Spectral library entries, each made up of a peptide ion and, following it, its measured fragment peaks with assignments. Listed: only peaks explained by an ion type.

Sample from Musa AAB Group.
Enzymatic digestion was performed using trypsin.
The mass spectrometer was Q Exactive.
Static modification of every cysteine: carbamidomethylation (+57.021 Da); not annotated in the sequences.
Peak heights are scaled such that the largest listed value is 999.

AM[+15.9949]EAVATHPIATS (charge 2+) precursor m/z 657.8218
106.050	54 y1
110.071	113 immonium H
155.082	299 b2-CH4SO
173.092	138 internal AT
189.086	85 y2-H2O
207.097	254 y2
219.079	999 b2
277.085	153 internal M[+15.9949]E
282.180	79 internal PIA
284.125	176 b3-CH4SO
310.149	88 internal ATH
348.122	613 b3
355.160	151 b4-CH4SO
383.230	56 internal PIAT
409.217	78 internal VATH
419.161	460 b4
454.230	72 b5-CH4SO
488.270	352 y5
490.235	47 a5
518.227	107 b5
519.257	49 b10^2
554.772	44 b11^2
607.317	100 y6-H2O
625.329	106 y6
625.821	96 precursor-CH4SO^2
726.377	106 y7
763.368	47 b8-CH4SO
797.413	404 y8
896.475	310 y9
967.516	241 y10
973.502	58 b10-CH4SO
1037.496	61 b10
1078.544	91 y11-H2O
1096.561	413 y11
1108.550	69 b11
How sure: 99%

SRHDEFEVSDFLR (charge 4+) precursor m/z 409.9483
120.081	999 immonium F
158.092	61 y1-NH3
187.106	46 internal VS
201.122	56 internal EV-CO
227.114	61 b2-NH3
229.118	43 internal EV
248.616	130 b4^2
271.177	50 y2-NH3
277.118	57 internal EF
288.203	508 y2
313.138	253 b5^2
381.199	78 b3
386.672	218 b6^2
435.271	571 y3
451.193	375 b7^2
496.227	206 b4
550.296	296 y4
619.317	44 y5-H2O
625.269	535 b5
637.331	188 y5
772.329	219 b6
901.378	261 b7
How sure: 99%

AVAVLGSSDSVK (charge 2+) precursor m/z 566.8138
86.096	747 immonium L/I
129.102	477 y1-H2O
143.117	999 a2
147.112	353 y1
171.111	914 b2
242.149	834 b3
333.212	72 y3
341.218	220 b4
622.306	104 y6
679.325	680 y7
775.388	87 y8-NH3
792.407	574 y8
891.477	124 y9
962.513	212 y10
How sure: 99%